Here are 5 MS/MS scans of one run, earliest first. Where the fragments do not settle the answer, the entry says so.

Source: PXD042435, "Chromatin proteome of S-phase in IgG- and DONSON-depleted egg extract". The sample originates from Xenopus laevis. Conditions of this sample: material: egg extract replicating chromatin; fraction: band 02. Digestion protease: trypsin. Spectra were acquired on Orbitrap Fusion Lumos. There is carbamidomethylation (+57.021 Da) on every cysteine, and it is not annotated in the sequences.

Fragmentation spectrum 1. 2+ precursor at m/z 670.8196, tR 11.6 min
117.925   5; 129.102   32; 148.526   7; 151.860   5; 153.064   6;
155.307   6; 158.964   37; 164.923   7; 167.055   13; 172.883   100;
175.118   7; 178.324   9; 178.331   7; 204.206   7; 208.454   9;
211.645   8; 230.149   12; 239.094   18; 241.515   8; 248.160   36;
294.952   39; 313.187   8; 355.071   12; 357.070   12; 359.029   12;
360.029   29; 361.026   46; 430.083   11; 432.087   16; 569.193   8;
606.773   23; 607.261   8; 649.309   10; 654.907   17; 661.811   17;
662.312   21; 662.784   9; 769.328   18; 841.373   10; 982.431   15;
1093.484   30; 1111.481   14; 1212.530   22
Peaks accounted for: 129.102: y1-H2O, 230.149: b2, 248.160: y2, 606.773: y12++, 661.811: prec-H2O++, 662.312: prec-NH3++, 769.328: y7, 982.431: y10, 1093.484: b11, 1111.481: y11, 1212.530: y12
Potential peptides:
#1 KTEAAAPASEDTK + a sodium ion in place of a proton (+21.982 Da) (site open), probability 40%

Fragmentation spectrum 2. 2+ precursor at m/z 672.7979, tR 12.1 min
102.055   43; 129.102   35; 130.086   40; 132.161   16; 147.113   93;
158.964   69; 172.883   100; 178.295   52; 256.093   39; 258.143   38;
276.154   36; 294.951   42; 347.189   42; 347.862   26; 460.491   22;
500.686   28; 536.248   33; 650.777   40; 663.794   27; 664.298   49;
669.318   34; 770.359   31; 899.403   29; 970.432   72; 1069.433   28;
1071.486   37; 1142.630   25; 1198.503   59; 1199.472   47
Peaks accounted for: nothing assigned
Potential peptides: unknown

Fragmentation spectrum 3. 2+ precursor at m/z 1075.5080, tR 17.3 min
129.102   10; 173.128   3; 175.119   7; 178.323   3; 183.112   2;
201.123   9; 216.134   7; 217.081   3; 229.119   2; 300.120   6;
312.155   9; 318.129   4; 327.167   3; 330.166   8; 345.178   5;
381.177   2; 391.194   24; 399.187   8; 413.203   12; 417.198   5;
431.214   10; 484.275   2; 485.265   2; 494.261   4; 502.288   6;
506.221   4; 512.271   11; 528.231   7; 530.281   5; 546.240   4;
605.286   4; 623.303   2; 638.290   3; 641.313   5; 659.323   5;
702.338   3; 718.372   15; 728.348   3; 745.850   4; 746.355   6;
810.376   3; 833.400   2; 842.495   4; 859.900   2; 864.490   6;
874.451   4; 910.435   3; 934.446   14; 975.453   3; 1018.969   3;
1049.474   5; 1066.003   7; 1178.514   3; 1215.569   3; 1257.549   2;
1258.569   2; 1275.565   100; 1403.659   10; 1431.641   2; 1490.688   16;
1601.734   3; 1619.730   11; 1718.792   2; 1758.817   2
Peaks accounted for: 173.128: a2, 175.119: y1, 183.112: b2-H2O, 201.123: b2, 216.134: int. SK, 217.081: int. SE, 229.119: int. VE, 300.120: int. SET-H2O, 312.155: b3-H2O, 318.129: int. SET, 327.167: int. ESK-H2O, 330.166: b3, 345.178: int. ESK, 391.194: y3, 413.203: b4-H2O, 417.198: int. SETV, 431.214: b4, 502.288: a5, 506.221: y4, 512.271: b5-H2O, 530.281: b5, 605.286: y5, 638.290: y11++, 641.313: b6-H2O, 659.323: b6, 702.338: y12++, 718.372: y6, 728.348: b7-H2O, 745.850: y13++, 746.355: b7, 810.376: y14++, 833.400: y7, 859.900: y15++, 874.451: b8, 910.435: y16++, 934.446: y8, 1049.474: y9, 1066.003: prec-H2O++, 1178.514: y10, 1215.569: b11, 1257.549: y11-H2O, 1275.565: y11, 1403.659: y12, 1431.641: b13, 1490.688: y13, 1601.734: y14-H2O, 1619.730: y14, 1718.792: y15, 1758.817: b16
Potential peptides:
#1 LSETVESKPEDTDIVDSER as its M+1 isotope, probability 99%
PTMs: none; Formula: C88H145N23O39

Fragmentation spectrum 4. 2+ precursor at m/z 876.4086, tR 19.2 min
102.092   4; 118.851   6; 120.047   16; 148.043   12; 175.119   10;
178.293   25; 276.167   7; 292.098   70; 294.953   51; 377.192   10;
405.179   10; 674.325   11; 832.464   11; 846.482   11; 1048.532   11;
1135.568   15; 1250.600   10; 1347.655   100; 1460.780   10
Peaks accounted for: 175.119: y1, 276.167: y2, 292.098: b3, 405.179: b4, 674.325: y12++, 846.482: y7, 1048.532: y9, 1135.568: y10, 1250.600: y11, 1347.655: y12
Potential peptides:
#1 SGM[Oxidation]LPDSSDETVQLTR, probability 99%
PTMs: oxidation on M3; Formula: C70H118N20O30S; Precursor mass error: -1.0 ppm

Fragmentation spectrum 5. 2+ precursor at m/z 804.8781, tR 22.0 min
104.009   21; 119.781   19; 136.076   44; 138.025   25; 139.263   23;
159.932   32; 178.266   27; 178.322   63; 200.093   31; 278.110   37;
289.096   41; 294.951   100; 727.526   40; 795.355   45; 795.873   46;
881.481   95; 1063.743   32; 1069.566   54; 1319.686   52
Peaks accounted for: nothing assigned
Potential peptides: no reliable match